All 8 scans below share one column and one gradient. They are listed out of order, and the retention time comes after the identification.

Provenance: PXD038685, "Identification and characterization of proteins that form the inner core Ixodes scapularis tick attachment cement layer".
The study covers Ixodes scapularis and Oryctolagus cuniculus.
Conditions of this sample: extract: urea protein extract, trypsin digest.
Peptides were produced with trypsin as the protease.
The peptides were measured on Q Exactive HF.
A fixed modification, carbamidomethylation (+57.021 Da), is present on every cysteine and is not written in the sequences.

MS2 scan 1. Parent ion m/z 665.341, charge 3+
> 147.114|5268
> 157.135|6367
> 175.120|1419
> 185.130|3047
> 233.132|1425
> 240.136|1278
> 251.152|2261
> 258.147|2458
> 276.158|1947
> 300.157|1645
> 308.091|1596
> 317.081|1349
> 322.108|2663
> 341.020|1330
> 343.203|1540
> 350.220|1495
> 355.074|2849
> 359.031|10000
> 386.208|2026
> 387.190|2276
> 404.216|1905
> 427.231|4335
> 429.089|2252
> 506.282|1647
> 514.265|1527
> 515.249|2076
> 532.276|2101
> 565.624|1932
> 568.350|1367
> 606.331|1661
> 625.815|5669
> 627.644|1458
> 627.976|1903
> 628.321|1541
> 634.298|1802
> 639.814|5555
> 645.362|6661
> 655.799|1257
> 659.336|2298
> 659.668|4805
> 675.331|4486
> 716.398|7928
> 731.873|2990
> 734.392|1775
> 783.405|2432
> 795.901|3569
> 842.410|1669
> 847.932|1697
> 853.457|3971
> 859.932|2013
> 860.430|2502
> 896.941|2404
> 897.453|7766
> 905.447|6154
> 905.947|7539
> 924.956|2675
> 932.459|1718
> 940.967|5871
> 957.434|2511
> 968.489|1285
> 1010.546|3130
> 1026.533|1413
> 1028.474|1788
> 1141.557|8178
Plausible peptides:
* LADELRAEQDHALQQEK (confidence 0.99)
Annotation:
147.114 y1
157.135 a2
185.130 b2
258.147 y2-H2O
276.158 y2
300.157 b3
386.208 y3-H2O
387.190 y3-NH3
404.216 y3
427.231 y7^2
514.265 y4-H2O
515.249 y4-NH3
532.276 y4
565.624 y14^3
627.644 y16^3
627.976 y16^3 13C
639.814 b11^2
645.362 y5
659.336 precursor-H2O^3
659.668 precursor-NH3^3
675.331 b12^2
716.398 y6
731.873 b13^2
783.405 y13^2
795.901 b14^2
847.932 y14^2
853.457 y7
859.932 b15^2
860.430 b15^2 13C
896.941 y15-NH3^2
905.447 y15^2
905.947 y15^2 13C
932.459 y16-NH3^2
940.967 y16^2
968.489 y8
1026.533 b9
1141.557 b10
Retention time: 57.9 min

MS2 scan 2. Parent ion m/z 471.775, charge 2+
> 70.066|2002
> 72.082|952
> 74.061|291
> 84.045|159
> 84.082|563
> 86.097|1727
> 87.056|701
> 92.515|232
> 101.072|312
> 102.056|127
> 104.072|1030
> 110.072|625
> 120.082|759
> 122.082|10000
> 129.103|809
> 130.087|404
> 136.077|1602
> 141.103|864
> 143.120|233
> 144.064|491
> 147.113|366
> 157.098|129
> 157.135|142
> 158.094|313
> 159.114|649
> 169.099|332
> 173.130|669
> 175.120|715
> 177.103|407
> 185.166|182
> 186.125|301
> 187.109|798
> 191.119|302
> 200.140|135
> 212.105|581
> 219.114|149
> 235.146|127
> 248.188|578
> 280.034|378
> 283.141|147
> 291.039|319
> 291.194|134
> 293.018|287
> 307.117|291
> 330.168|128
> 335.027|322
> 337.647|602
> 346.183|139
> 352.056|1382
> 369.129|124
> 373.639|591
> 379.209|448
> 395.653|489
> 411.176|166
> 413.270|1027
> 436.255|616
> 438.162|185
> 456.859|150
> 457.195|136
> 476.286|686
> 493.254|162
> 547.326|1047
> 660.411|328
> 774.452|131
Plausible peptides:
* APNLATSIR (confidence 0.99)
Annotation:
70.066 immonium P
74.061 immonium T
86.097 immonium L/I
87.056 immonium N
141.103 a2
158.094 y1-NH3
169.099 b2
175.120 y1
283.141 b3
436.255 y8^2
476.286 y4
547.326 y5
660.411 y6
774.452 y7
Retention time: 61.5 min

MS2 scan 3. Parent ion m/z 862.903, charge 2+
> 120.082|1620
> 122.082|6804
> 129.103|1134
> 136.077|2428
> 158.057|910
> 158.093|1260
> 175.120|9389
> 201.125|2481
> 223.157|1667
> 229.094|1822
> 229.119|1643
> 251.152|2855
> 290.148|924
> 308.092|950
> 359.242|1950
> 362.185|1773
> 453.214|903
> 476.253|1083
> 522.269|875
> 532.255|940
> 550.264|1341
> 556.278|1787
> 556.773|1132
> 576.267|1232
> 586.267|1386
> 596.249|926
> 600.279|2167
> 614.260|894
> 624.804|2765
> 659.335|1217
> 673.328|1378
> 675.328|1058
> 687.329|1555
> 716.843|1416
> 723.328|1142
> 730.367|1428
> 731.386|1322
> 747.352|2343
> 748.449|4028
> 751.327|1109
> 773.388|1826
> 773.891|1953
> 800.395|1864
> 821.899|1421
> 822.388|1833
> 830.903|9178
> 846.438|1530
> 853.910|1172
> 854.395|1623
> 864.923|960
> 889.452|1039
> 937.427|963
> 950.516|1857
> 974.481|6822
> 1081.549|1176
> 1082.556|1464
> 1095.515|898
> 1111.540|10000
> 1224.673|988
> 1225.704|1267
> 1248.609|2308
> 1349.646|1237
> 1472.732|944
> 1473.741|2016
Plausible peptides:
* DLM(ox)THHLNFFYDR (confidence 0.99)
Annotation:
120.082 immonium F
136.077 immonium Y
158.093 y1-NH3
175.120 y1
201.125 a2
223.157 internal HL-CO
229.119 b2
251.152 internal HL
290.148 y2
453.214 y3
550.264 b5-CH4SO
556.278 y8^2
586.267 a5
596.249 b5-H2O
600.279 y4
614.260 b5
624.804 y9^2
675.328 y10^2
687.329 b6-CH4SO
723.328 a6
747.352 y5
751.327 b6
830.903 precursor-CH4SO^2
854.395 precursor-NH3^2
974.481 y7
1111.540 y8
1248.609 y9
1349.646 y10
Retention time: 88.0 min

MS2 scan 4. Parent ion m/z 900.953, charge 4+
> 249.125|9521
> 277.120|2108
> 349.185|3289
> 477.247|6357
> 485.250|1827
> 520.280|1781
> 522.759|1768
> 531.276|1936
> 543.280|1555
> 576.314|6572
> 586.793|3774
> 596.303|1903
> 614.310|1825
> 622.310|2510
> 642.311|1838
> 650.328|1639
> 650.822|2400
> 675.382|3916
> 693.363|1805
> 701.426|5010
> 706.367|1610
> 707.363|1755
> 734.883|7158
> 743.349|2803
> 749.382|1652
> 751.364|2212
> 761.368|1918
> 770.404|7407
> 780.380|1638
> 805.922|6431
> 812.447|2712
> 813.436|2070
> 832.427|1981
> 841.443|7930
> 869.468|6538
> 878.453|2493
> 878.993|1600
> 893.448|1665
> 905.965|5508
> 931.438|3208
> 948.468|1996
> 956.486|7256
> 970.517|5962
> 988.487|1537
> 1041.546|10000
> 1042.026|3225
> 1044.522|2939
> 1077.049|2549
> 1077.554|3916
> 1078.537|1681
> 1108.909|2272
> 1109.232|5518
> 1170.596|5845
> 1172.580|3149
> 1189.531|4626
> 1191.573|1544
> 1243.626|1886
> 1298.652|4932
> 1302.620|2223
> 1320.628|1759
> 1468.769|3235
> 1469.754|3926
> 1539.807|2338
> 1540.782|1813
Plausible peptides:
* EFPSSGRPYGELQAGLTEAAAGLQEATGHVVQSSR (confidence 0.99)
Annotation:
249.125 a2
277.120 b2
349.185 y3
477.247 y4
485.250 internal PSSGR
576.314 y5
675.382 y6
706.367 y13^2
734.883 y14^2
743.349 b7-H2O
751.364 b14-H2O^2
761.368 b7
770.404 y15^2
805.922 y16^2
812.447 y7
832.427 y17-H2O^2
841.443 y17^2
869.468 y8
905.965 y18^2
956.486 y19^2
970.517 y9
1041.546 y10
1077.049 y22^2
1077.554 y22^2 13C
1108.909 y33^3
1170.596 y11
1189.531 b11-H2O
1298.652 y12
1302.620 b12-H2O
1320.628 b12
1468.769 y14
1539.807 y15
Retention time: 113.7 min

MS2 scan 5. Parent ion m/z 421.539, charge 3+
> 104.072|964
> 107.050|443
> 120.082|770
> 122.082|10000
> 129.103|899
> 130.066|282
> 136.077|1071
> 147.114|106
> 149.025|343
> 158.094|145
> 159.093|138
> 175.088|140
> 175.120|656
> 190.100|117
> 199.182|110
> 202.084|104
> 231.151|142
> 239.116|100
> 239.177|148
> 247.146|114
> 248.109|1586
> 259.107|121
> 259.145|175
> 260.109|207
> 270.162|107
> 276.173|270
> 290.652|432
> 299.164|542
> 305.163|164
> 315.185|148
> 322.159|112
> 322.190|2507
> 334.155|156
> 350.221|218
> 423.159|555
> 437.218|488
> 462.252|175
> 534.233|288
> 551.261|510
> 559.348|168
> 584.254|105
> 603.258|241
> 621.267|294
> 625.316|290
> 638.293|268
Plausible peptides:
* KFWYSNDFR (confidence 0.99)
Annotation:
120.082 immonium F
136.077 immonium Y
158.094 y1-NH3
159.093 immonium W
175.120 y1
259.145 b2-NH3
276.173 b2
305.163 y2-NH3
322.190 y2
437.218 y3
462.252 b3
534.233 y4-NH3
551.261 y4
584.254 internal FWYS
621.267 y5-NH3
625.316 b4
638.293 y5
Retention time: 79.5 min

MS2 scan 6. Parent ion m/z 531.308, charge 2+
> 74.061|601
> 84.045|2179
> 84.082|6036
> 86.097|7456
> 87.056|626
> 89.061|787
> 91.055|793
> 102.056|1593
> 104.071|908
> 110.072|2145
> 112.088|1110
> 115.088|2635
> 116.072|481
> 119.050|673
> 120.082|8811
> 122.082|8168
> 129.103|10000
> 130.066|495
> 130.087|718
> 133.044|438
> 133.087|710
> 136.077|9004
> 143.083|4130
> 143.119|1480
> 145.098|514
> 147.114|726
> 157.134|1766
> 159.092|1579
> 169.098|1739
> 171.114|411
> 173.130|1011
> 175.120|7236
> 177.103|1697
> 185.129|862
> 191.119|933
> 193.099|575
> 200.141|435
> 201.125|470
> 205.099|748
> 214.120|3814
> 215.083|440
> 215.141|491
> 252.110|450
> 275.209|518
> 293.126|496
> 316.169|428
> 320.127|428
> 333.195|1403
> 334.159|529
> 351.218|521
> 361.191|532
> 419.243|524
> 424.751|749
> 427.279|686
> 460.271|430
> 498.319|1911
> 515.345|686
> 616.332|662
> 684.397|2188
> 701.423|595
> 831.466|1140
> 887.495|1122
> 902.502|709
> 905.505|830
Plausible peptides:
* AAAFWALRR (confidence 0.99)
Annotation:
86.097 immonium L/I
112.088 immonium R-NH3
115.088 a2
120.082 immonium F
143.083 b2
157.134 internal AL-CO
159.092 immonium W
175.120 y1
185.129 internal AL
214.120 b3
333.195 a4
334.159 internal FW
351.218 y5^2
361.191 b4
424.751 y6^2
427.279 y3-NH3
460.271 y7^2
498.319 y4-NH3
515.345 y4
684.397 y5-NH3
701.423 y5
831.466 y6-NH3
887.495 b8
902.502 y7-NH3
Retention time: 81.9 min

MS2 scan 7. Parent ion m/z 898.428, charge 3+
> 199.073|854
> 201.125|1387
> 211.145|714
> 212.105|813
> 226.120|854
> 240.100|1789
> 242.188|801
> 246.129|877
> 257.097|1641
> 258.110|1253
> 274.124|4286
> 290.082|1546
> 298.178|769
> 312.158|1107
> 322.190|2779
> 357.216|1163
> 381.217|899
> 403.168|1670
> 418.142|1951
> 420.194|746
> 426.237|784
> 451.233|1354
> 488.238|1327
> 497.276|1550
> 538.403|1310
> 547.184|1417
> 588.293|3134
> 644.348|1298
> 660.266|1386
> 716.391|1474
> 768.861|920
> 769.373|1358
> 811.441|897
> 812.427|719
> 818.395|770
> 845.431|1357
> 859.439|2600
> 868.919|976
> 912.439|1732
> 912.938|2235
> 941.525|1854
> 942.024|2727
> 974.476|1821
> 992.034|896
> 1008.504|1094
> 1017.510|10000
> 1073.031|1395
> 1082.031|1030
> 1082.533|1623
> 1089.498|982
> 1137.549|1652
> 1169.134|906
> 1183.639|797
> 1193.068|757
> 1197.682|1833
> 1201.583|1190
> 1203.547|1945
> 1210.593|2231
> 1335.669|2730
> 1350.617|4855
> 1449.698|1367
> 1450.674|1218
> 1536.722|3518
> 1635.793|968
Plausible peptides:
* LCEQEPLSTVSVFNDEEKHEFR (confidence 0.99)
Annotation:
201.125 internal LS
211.145 internal PL
226.120 y3^2
240.100 internal EQ-H2O
246.129 a2
258.110 internal EQ
274.124 b2
290.082 internal CE
298.178 internal PLS
322.190 y2
403.168 b3
418.142 internal CEQ
451.233 y3
547.184 internal CEQE
588.293 y4
660.266 b5
716.391 y5
768.861 y12^2
818.395 y13^2
845.431 y6
868.919 y14^2
912.439 y15^2
912.938 y15^2 13C
974.476 y7
1008.504 y17-H2O^2
1017.510 y17^2
1073.031 y18-H2O^2
1082.031 y18^2
1082.533 y18^2 13C
1089.498 y8
1137.549 y19-NH3^2
1201.583 y20-H2O^2
1203.547 y9
1210.593 y20^2
1350.617 y10
1449.698 y11
1536.722 y12
1635.793 y13
Retention time: 86.5 min

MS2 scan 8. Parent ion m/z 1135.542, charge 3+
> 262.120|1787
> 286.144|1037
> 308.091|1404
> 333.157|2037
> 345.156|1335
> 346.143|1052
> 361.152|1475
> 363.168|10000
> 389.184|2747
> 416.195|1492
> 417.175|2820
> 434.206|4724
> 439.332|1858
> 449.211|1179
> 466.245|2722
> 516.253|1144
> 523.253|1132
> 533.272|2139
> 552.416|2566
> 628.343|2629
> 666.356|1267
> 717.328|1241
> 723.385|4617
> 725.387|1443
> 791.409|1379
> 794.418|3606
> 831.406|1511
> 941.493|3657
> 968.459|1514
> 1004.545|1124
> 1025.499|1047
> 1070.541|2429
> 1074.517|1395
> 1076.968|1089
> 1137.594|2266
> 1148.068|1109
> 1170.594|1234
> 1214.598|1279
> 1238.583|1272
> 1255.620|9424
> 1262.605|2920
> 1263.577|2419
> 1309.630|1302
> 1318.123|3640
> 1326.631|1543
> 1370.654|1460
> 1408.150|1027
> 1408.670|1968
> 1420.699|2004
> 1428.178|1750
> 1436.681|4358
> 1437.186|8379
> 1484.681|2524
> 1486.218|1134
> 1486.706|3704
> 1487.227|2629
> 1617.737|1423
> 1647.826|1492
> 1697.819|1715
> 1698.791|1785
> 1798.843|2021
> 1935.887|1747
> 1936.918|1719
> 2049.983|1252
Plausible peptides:
* TNFAVGYQGGDFVLHTNVNDGQEFAGSIYQR (confidence 0.98)
Annotation:
262.120 internal NF
333.157 internal NFA
345.156 b3-H2O
346.143 b3-NH3
363.168 b3
416.195 b4-H2O
417.175 b4-NH3
434.206 b4
449.211 y3-NH3
466.245 y3
516.253 b5-NH3
533.272 b5
666.356 y5
723.385 y6
794.418 y7
941.493 y8
968.459 y17^2
1070.541 y9
1074.517 y19^2
1148.068 y20^2
1238.583 y11-NH3
1255.620 y11
1262.605 y23^2
1318.123 y24-NH3^2
1326.631 y24^2
1370.654 y12
1408.150 y25^2
1428.178 y26-NH3^2
1436.681 y26^2
1437.186 y26^2 13C
1484.681 y13
1486.218 y27^2
1697.819 y15
1798.843 y16
1935.887 y17
Retention time: 95.5 min